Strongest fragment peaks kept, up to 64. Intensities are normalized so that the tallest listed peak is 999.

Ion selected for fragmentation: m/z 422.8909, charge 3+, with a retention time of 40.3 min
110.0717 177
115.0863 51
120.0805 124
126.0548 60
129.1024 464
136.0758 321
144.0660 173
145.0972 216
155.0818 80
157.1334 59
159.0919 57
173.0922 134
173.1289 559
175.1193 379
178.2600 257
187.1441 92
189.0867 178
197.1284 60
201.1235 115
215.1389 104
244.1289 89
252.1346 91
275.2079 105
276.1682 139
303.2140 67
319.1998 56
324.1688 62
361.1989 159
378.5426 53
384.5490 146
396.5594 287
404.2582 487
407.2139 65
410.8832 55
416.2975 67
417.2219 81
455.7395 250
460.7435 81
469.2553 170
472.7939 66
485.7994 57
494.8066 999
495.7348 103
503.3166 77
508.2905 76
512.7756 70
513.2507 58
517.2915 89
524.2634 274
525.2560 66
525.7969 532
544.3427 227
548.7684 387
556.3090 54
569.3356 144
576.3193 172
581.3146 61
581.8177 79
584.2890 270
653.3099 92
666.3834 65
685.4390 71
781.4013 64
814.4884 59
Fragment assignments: 175.1193 [y1], 361.1989 [y2], 524.2634 [y3], 653.3099 [y4], 781.4013 [y5], 469.2553 [y6^2+], 525.7969 [y7^2+], 576.3193 [y8^2+], 384.5490 [y8^3+], 460.7435 [y6-NH3^2+], 189.0867 [a2], 136.0758 [immonium Y], 159.0919 [immonium W]
Match: DTIRKEYWR - 99%
PTMs: none
Calculated mass: 1265.6517 Da
Error: -0.6 ppm
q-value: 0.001

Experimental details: The sample material stems from Homo sapiens. Digestion: none; peptides measured without protease treatment. Tandem mass spectra were obtained by HCD.